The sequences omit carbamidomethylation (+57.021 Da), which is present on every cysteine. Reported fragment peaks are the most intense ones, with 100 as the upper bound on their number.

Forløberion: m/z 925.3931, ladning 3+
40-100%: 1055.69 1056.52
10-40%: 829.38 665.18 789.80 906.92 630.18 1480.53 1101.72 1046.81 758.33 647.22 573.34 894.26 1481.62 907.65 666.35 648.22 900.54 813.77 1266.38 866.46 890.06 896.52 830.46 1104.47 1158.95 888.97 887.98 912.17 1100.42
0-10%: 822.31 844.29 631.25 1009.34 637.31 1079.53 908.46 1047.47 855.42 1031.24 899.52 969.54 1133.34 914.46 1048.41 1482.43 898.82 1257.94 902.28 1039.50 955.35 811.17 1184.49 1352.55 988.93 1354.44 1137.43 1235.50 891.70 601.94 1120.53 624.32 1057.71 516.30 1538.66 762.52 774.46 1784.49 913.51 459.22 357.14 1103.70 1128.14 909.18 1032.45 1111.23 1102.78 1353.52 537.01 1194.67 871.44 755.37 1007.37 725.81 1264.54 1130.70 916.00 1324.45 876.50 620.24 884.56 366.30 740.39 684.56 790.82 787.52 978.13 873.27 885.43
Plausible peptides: {"MYGGGAGAPPGAYDADEDSYAQGGGSAGPK": "90%"}
Modified residues: none | Error: +0.5 ppm | Matched intensity: 37% | Bond coverage: 12 of 29 | Order not fixed by the main ion series: M1-A8, P9-A12, Y13-D14, A15-E17, S19-Y20, S26-G28, P29-K30
Ion assignments: 459.22: y5; 516.30: y6; 573.34: y7; 630.18: y8; 758.33: y9; 829.38: y10; 1079.53: y12; 1194.67: y13; 755.37: y16++; 894.26: y18++; 1055.69: y22++; 665.18: b8; 1009.34: b21++; 1101.72: b23++; 1158.95: b25++; 1266.38: b28++; 740.39: y9-H2O; 647.22: b8-H2O; 637.31: a8; 631.25: y8 isotope; 666.35: b8 isotope; 830.46: y10 isotope

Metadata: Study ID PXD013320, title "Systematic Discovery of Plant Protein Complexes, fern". The specimen is from Ceratopteris richardii. The sample: run type: fraction series; material: frond extract; extract: native extract, size exclusion chromatography. Digestion protease: trypsin. The peptides were measured on Orbitrap Fusion. The fragment scans are low resolution (about ±0.5 m/z).